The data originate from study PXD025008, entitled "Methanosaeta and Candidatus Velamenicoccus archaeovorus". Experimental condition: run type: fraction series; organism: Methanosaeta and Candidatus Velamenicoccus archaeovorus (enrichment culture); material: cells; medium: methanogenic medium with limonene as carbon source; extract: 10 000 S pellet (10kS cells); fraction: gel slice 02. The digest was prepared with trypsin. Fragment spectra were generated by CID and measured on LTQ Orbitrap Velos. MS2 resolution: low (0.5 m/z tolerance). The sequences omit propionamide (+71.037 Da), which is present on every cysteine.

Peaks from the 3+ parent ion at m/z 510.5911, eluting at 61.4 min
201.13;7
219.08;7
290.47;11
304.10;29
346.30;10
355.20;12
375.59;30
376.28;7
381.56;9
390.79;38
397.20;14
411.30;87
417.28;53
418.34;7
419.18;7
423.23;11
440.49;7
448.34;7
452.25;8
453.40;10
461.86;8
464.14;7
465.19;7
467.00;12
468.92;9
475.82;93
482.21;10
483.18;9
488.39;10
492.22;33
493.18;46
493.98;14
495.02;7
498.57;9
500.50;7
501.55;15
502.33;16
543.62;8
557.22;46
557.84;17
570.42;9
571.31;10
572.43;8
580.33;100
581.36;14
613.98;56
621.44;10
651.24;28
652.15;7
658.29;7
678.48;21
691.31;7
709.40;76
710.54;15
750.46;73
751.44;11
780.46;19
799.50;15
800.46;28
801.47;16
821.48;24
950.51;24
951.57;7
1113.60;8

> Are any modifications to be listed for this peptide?
No reportable modification.

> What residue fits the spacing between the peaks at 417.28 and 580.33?
For a gap of 163.05, the match is tyrosine (Y), with residue mass 163.06.

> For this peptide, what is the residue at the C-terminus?
Arginine, i.e. R.

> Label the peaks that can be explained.
304.10  y2
417.28  y3
580.33  y4
709.40  y5
355.20  y5²⁺
780.46  y6
390.79  y6²⁺
440.49  y7²⁺
423.23  b4
651.24  b6
750.46  b7
375.59  b7²⁺
821.48  b8
411.30  b8²⁺
950.51  b9
475.82  b9²⁺
1113.60  b10
557.22  b10²⁺
613.98  b11²⁺
678.48  b12²⁺
691.31  y5-H2O
418.34  y3 isotope
581.36  y4 isotope
652.15  b6 isotope
710.54  y5 isotope
751.44  b7 isotope
951.57  b9 isotope

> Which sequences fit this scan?
DHAVLDVAEYLER, probability 99%